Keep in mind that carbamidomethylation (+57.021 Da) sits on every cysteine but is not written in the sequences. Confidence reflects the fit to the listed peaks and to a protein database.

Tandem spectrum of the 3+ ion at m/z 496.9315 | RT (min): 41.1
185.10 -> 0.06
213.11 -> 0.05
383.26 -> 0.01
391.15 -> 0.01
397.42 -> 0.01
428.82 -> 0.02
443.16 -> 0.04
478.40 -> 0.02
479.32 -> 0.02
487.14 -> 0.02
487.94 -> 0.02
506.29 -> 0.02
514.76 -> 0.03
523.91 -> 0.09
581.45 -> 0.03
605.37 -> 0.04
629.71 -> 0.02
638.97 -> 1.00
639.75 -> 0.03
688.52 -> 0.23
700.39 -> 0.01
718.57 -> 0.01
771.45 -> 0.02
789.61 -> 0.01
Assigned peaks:
  605.37 y5
  523.91 y9++
  581.45 y10++
  638.97 y11++
  688.52 y12++
  213.11 b2
  443.16 b4
  514.76 y9-H2O++
  185.10 a2
Best match: IVDDEKAIVDMIK
Probability: 90%
Not ruled out: none
Modified residues: none | Calculated monoisotopic mass: 1487.7905 Da | Precursor error: -12.0 ppm | Bonds covered: 5 of 12 | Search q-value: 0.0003 | Stretches of unproven order: E5-I8, V9-K13

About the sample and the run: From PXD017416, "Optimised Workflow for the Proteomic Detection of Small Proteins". Sample source (organism): Bacillus subtilis subsp. subtilis str. 168. Recorded for this sample: strain: 168 trp+; material: cells (intracellular proteins); extract: Arg-C digest; method: LTQ Orbitrap Elite, CID. Ion dissociation was performed by CID. MS2 resolution: low (0.5 m/z tolerance).